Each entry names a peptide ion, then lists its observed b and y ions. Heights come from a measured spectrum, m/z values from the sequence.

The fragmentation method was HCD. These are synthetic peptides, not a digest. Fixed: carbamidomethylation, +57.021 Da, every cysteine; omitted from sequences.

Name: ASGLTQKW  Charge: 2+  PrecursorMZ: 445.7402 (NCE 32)
159.076 (49) b2
205.097 (26) y1
216.098 (11) b3
281.653 (3) y4^2+
329.182 (9) b4
333.192 (100) y2
338.195 (3) y5^2+
430.230 (3) b5
461.251 (16) y3
562.298 (78) y4
675.382 (11) y5
732.404 (48) y6
819.436 (25) y7

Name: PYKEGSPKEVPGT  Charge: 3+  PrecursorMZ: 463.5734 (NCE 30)
120.066 (85) y1
177.087 (8) y2
195.113 (1) b3^2+
261.123 (31) b2
274.140 (54) y3
331.661 (5) b6^2+
364.203 (4) y7^2+
373.208 (2) y4
380.187 (1) b7^2+
389.218 (10) b3
436.230 (2) y9^2+
444.235 (18) b8^2+
500.751 (4) y10^2+
508.756 (44) b9^2+
518.261 (13) b4
558.290 (100) b10^2+
564.798 (3) y11^2+
575.282 (3) b5
606.817 (8) b11^2+
635.327 (29) b12^2+
646.330 (3) y12^2+
662.314 (17) b6
759.367 (2) b7
887.462 (3) b8
1000.495 (4) y10
1016.505 (4) b9
1115.573 (7) b10

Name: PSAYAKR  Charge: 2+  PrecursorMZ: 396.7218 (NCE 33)
175.119 (50) y1
185.092 (11) b2
256.129 (4) b3
269.161 (5) y4^2+
303.214 (6) y2
374.251 (11) y3
537.314 (23) y4
608.352 (41) y5
695.383 (100) y6

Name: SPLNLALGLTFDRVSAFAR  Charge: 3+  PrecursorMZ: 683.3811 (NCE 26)
185.092 (13) b2
298.176 (10) b3
403.735 (6) y7^2+
412.219 (13) b4
525.303 (16) b5
585.307 (6) y10^2+
596.340 (6) b6
641.849 (3) y11^2+
670.359 (65) y12^2+
726.902 (48) y13^2+
762.420 (100) y14^2+
818.962 (55) y15^2+
875.984 (77) y16^2+
932.526 (39) y17^2+

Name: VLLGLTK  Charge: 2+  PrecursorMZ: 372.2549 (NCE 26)
147.113 (3) y1
213.160 (23) b2
248.160 (17) y2
266.179 (1) y5^2+
361.245 (4) y3
418.266 (24) y4
531.350 (100) y5
644.434 (36) y6

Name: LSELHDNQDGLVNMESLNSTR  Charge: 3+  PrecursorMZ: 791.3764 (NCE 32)
175.119 (12) y1
201.123 (9) b2
276.167 (5) y2
330.166 (5) b3
363.199 (11) y3
477.242 (31) y4
526.736 (8) b9^2+
555.247 (21) b10^2+
580.309 (12) b5
590.326 (19) y5
677.358 (98) y6
695.336 (9) b6
783.865 (5) b14^2+
806.400 (90) y7
809.379 (11) b7
937.441 (64) y8
1051.484 (100) y9
1052.464 (55) b9
1109.486 (62) b10
1150.552 (29) y10
1222.570 (54) b11
1321.638 (12) b12
1435.685 (6) y13

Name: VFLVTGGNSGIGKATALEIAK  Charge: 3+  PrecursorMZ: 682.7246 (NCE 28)
147.113 (3) y1
218.150 (7) y2
247.144 (57) b2
331.234 (6) y3
360.228 (34) b3
459.297 (4) b4
460.277 (2) y4
560.344 (1) b5
573.361 (1) y5
586.356 (1) y12^2+
629.872 (2) y13^2+
644.398 (2) y6
686.893 (2) y14^2+
715.404 (7) y15^2+
743.915 (38) y16^2+
745.445 (3) y7
794.439 (100) y17^2+
816.483 (5) y8
843.973 (55) y18^2+
900.515 (52) y19^2+
944.578 (1) y9
974.049 (5) y20^2+
1001.599 (9) y10
1114.683 (1) y11
1171.704 (4) y12

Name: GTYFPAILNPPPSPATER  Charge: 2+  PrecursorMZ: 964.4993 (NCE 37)
175.119 (7) y1
322.140 (5) b3
405.209 (2) y3
469.208 (2) b4
476.246 (5) y4
573.299 (8) y5
637.298 (2) b6
660.331 (2) y6
750.382 (2) b7
757.384 (9) y7
854.437 (20) y8
951.489 (100) y9
1065.532 (26) y10
1178.616 (20) y11
1291.700 (4) y12
1362.738 (3) y13
1459.790 (15) y14

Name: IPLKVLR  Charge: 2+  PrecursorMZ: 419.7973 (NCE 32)
175.119 (19) y1
211.144 (23) b2
258.187 (2) y4^2+
288.203 (7) y2
314.729 (5) y5^2+
363.255 (100) y6^2+
387.271 (22) y3
515.366 (77) y4
551.392 (1) b5
628.450 (71) y5
725.503 (42) y6

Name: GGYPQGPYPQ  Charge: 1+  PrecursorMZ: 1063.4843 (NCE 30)
147.076 (4) y1
244.129 (100) y2
278.114 (3) b3
375.166 (4) b4
407.193 (5) y3
503.225 (4) b5
504.245 (11) y4
560.246 (7) b6
561.267 (32) y5
657.299 (5) b7
689.325 (3) y6
786.378 (56) y7
820.362 (16) b8
949.441 (6) y8

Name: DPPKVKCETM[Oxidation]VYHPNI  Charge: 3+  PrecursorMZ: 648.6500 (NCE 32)
132.102 (3) y1
213.087 (29) b2
246.145 (16) y2
310.140 (3) b3
343.198 (100) y3
413.218 (3) b7^2+
438.235 (1) b4
477.739 (1) b8^2+
480.257 (8) y4
495.739 (4) y8^2+
537.303 (2) b5
601.781 (1) b10^2+
643.320 (18) y5
651.315 (2) b11^2+
704.323 (5) y11^2+
732.847 (1) b12^2+
742.388 (11) y6
753.858 (6) y12^2+
801.376 (11) b13^2+
817.905 (7) y13^2+
825.429 (5) b7
849.903 (2) b14^2+
866.431 (37) y14^2+
889.424 (5) y7
990.471 (4) y8
1119.514 (1) y9
1279.545 (2) y10

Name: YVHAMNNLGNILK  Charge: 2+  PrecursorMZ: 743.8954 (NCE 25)
147.113 (9) y1
260.197 (10) y2
263.139 (8) b2
373.281 (2) y3
400.198 (29) b3
471.235 (13) b4
544.345 (6) y5
557.759 (3) b10^2+
602.276 (5) b5
612.830 (100) y11^2+
614.301 (5) b11^2+
657.429 (2) y6
662.364 (7) y12^2+
670.843 (2) b12^2+
716.318 (2) b6
771.472 (3) y7
830.361 (2) b7
885.515 (10) y8
943.445 (3) b8
1000.467 (1) b9
1016.556 (20) y9
1087.593 (27) y10
1114.510 (6) b10
1224.652 (8) y11
1227.594 (6) b11
1340.678 (2) b12

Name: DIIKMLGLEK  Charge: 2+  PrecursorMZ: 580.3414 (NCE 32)
147.113 (29) y1
229.118 (62) b2
276.155 (16) y2
342.202 (10) b3
389.239 (5) y3
409.744 (22) y7^2+
446.261 (28) y4
466.286 (45) y8^2+
470.297 (3) b4
522.828 (12) y9^2+
559.345 (29) y5
601.338 (11) b5
690.385 (89) y6
714.422 (6) b6
771.443 (9) b7
818.480 (100) y7
884.527 (6) b8
931.565 (59) y8
1013.570 (4) b9